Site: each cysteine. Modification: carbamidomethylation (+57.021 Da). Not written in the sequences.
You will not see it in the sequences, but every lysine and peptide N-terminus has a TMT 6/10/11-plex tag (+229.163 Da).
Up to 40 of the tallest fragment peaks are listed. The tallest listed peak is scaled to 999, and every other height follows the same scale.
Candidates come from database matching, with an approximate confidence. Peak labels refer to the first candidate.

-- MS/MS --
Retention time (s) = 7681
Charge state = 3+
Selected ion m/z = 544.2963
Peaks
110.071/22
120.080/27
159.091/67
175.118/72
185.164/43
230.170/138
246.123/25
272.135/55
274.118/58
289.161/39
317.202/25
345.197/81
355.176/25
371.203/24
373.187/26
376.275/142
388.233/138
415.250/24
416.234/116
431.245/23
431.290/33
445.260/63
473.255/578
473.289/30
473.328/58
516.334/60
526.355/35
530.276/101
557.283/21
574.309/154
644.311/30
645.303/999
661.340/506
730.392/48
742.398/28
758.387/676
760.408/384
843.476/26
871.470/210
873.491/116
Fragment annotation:
175.118	y1
289.161	y2
388.233	y3
574.309	y4
661.340	y5
760.408	y6
873.491	y7
415.250	b2
530.276	b3
645.303	b4
758.387	b5
871.470	b6
272.135	y2-NH3
371.203	y3-NH3
557.283	y4-NH3
644.311	y5-NH3
742.398	y6-H2O
730.392	a5
843.476	a6
246.123	int(SW-CO)
274.118	int(SW)
355.176	int(VSW-H2O)
373.187	int(VSW)
159.091	imm(W)
230.170	intact tag
Match: ANDDIIVSWVNR
Estimated probability: 0.99
Alternative assignments: none found
Mods: only the fixed ones; Chemical formula: C69[13C]4H116N19[15N]O22; Calculated mass: 1629.8678 Da; Error: -0.4 ppm; Intensity explained: 75%; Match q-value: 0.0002; Protein match: Plastin-3 (PLS3, A0ABI7VY50); Residues: 528-539; Organism: Felis catus; Residues whose order the peaks leave open: A1-N2

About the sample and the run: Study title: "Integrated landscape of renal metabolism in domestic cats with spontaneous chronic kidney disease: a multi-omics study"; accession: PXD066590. Source species: Felis catus. Sample details: material: kidney cortex. The peptides result from digestion with trypsin. The mass spectrometer was Orbitrap Fusion Lumos.